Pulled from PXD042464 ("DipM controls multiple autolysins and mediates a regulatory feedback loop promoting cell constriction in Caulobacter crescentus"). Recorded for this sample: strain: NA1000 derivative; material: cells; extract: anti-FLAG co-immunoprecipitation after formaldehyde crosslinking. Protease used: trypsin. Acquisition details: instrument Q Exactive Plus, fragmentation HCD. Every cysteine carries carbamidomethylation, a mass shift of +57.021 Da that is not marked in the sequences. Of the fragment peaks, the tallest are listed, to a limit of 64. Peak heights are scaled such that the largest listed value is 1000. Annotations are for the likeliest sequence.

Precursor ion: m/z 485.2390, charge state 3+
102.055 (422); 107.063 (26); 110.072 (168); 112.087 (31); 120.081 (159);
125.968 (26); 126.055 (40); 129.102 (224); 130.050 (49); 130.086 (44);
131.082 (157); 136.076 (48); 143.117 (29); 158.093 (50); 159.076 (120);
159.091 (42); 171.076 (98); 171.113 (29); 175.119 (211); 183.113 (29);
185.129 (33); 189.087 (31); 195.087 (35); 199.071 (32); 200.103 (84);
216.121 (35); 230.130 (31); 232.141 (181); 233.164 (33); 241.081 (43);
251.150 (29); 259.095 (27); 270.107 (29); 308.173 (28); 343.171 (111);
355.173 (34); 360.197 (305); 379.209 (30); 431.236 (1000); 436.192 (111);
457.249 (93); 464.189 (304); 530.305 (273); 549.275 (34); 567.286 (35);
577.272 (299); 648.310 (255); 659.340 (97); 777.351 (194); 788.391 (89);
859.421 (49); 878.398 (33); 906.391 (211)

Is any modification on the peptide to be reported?
None to report.

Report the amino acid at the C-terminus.
Arginine, written R.

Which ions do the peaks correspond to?
- 175.12: y1 +R
- 232.14: y2 +G
- 360.20: y3 +Q
- 431.24: y4 +A
- 216.12: y4^2
- 530.31: y5 +V
- 659.34: y6 +E
- 788.39: y7 +E
- 859.42: y8 +A
- 158.09: y1-NH3
- 343.17: y3-NH3
- 199.07: b2-H2O
- 270.11: b3-H2O
- 464.19: b5-H2O
- 577.27: b6-H2O
- 648.31: b7-H2O
- 777.35: b8-H2O
- 906.39: b9-H2O
- 102.06: a1
- 189.09: a2
- 131.08: int(SA-CO)
- 143.12: int(VA-CO)
- 159.08: int(SA)
- 171.11: int(VA)
- 185.13: int(LA)
- 195.09: int(GH)
- 200.10: int(AQ)
- 251.15: int(HL)
- 308.17: int(GHL)
- 379.21: int(AGHL)
- 110.07: immonium H
- 112.09: immonium R-NH3

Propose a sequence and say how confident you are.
{"ESAGHLAEEVAQGR": "almost certain"}

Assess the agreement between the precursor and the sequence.
The calculated m/z equals 485.2392; accordingly, the error equals -0.4 ppm.

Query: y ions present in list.
y1, y2, y3, y4, y5, y6, y7 and y8.